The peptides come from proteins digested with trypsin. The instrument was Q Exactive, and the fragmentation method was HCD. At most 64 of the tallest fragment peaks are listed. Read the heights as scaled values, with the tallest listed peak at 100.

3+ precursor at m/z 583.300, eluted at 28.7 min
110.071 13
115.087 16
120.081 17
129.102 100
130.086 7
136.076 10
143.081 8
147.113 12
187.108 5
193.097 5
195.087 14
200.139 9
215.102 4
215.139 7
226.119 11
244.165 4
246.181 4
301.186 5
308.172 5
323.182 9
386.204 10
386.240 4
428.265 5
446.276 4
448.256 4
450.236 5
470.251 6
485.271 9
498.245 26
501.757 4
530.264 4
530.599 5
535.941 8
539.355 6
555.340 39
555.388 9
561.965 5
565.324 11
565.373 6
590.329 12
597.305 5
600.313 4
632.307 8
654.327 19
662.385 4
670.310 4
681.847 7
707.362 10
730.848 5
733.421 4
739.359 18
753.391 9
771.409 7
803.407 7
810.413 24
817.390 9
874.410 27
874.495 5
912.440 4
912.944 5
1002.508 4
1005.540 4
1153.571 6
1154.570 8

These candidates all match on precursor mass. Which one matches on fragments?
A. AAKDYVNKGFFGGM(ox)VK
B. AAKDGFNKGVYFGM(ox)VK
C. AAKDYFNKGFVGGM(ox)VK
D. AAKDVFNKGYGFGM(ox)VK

D

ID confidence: secure, 99%
Assignments: 147.11 y1, 246.18 y2, 450.24 y4, 597.31 y5, 654.33 y6, 817.39 y7, 874.41 y8, 1002.51 y9, 501.76 y9++, 632.31 y11++, 681.85 y12++, 739.36 y13++, 803.41 y14++, 535.94 y14+++, 143.08 b2, 386.20 b4, 485.27 b5, 129.10 y1-H2O, 130.09 y1-NH3, 386.24 y4-CH4SO, 590.33 y6-CH4SO, 753.39 y7-CH4SO, 810.41 y8-CH4SO, 600.31 y11-CH4SO++, 707.36 y13-CH4SO++, 730.85 y13-NH3++, 771.41 y14-CH4SO++, 115.09 a2, 561.97 prec-CH4SO+++, 120.08 F immonium, 136.08 Y immonium